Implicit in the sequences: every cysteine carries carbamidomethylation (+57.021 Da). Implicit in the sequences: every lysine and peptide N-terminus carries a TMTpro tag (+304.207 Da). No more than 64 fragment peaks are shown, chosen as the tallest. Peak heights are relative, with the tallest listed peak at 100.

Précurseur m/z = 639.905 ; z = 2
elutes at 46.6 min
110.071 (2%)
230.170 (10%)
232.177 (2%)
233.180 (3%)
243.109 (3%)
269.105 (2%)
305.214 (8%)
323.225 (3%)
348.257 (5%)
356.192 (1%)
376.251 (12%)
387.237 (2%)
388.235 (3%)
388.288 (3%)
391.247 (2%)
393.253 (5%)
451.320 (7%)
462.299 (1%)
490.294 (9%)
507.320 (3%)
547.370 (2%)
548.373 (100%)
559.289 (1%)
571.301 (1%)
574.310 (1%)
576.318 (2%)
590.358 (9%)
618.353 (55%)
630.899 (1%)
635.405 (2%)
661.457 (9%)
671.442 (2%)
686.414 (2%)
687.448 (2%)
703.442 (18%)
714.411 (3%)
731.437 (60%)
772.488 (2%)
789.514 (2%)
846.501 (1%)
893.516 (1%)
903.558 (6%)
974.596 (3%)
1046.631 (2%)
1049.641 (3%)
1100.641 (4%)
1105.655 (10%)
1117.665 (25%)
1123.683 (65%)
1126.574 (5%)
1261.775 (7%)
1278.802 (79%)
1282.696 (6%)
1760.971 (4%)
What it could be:
- ANGALPK [70%]
Observed mass: 1277.795 Da
Identified fragments:
- 548.373: y2
- 1278.802: p
- 731.437: b5
- 618.353: b4
- 703.442: a5
- 376.251: b1
- 490.294: b2
- 661.457: y3
- 590.358: a4
- 305.214: cleaved tag
- 451.320: y1
- 903.558: y6
- 348.257: a1
- 714.411: b5-NH3
- 243.109: int NGA
- 789.514: y5
- 772.488: y5-NH3
- 462.299: a2
- 630.899: p-H2O(2+)
- 356.192: int NGAL

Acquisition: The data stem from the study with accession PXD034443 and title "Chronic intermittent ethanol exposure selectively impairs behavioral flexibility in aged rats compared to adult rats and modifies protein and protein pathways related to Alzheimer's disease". The biological source of the sample is Rattus norvegicus. Experimental condition: material: hippocampus; time: young adult (8 weeks old at start); tmt mix: ethanol gavage and water gavage rats; fraction: 8. The proteins were cleaved with trypsin. Data were collected on Q Exactive HF.